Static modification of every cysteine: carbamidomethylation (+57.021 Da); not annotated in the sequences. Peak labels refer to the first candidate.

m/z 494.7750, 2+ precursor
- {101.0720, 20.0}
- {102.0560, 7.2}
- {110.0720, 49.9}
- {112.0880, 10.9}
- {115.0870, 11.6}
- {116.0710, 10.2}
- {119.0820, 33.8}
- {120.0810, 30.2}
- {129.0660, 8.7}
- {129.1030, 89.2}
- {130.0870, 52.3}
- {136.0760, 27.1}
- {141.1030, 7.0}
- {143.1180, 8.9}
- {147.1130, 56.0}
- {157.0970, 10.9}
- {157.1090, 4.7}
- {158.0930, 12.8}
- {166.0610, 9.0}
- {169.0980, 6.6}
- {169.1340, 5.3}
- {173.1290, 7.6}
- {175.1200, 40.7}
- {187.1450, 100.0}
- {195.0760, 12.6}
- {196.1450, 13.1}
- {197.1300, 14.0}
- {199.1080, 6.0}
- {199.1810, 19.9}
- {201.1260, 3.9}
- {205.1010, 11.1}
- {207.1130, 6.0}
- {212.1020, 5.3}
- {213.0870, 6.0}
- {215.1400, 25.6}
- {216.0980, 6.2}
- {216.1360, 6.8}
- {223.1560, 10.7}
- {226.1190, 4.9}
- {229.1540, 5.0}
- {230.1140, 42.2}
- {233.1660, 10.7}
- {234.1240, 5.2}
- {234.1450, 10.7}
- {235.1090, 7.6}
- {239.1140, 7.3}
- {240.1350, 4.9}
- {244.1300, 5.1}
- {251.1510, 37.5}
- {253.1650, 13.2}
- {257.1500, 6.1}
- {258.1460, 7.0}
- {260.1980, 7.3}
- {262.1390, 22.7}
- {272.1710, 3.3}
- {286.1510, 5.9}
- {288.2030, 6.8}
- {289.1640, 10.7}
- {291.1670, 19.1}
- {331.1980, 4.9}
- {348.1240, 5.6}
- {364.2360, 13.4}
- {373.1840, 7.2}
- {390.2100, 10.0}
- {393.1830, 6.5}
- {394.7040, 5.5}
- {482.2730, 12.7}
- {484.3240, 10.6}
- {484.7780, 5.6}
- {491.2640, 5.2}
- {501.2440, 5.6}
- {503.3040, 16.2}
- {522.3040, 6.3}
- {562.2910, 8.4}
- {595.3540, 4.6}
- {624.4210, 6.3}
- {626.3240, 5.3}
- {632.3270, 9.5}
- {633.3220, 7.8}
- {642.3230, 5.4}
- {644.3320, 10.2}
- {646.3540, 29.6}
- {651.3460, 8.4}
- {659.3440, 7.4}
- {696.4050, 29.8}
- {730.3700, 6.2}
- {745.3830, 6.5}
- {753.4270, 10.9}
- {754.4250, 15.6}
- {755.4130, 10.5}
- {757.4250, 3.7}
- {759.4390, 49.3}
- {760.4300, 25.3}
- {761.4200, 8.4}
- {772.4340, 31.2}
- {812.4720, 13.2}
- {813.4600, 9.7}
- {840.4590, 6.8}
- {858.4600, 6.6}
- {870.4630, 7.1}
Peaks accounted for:
175.1200 y1
390.2100 y3
646.3540 y5
759.4390 y6
230.1140 b2
157.1090 y1-H2O
158.0930 y1-NH3
286.1510 y2-NH3
373.1840 y3-NH3
870.4630 y7-NH3
212.1020 b2-H2O
213.0870 b2-NH3
101.0720 imm(Q)
112.0880 imm(R-NH3)
Putative peptide: TQIE(me)LSQR
Estimated confidence: weak, 40%

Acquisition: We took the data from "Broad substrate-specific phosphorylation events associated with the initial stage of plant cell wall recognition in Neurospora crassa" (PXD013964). Sample source (organism): Neurospora crassa. enzyme=trypsin. Data were collected on Q Exactive.